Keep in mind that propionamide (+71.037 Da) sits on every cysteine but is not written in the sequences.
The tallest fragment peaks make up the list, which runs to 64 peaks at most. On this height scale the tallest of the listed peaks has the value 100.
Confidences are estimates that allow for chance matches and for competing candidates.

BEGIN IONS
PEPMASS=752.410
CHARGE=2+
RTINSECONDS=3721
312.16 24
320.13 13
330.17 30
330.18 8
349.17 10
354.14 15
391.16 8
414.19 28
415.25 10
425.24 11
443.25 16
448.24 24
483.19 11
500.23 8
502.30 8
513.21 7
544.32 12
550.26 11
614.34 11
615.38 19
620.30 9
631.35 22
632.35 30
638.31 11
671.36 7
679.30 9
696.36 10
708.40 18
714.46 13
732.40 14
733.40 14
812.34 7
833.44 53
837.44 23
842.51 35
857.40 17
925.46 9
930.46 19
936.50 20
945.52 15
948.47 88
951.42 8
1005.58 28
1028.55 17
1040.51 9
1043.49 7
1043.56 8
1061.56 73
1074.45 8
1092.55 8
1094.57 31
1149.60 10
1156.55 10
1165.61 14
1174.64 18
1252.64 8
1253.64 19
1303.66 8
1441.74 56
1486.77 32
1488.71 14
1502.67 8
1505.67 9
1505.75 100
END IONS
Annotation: 948.47 [y8], 1061.56 [y9], 833.44 [y7], 330.17 [b3], 312.16 [b3-H2O], 631.35 [y5], 930.46 [y8-H2O], 1174.64 [y10], 443.25 [b4], 732.40 [y6], 544.32 [y4], 425.24 [b4-H2O], 415.25 [a4], 1043.56 [y9-H2O], 671.36 [b6]
Rank 1: ESLLLDTTSLQQR, near certain
Cleavages seen: 7 of 12
Protein: Calsyntenin-3 (CLSTN3, Q9BQT9)
Residues the ladder does not order: E1-L3, L10-R13

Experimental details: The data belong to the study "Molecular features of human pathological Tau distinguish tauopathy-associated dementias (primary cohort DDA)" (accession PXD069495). Sampled organism(s): Homo sapiens. The protease used was trypsin. Instrument of acquisition: timsTOF Pro.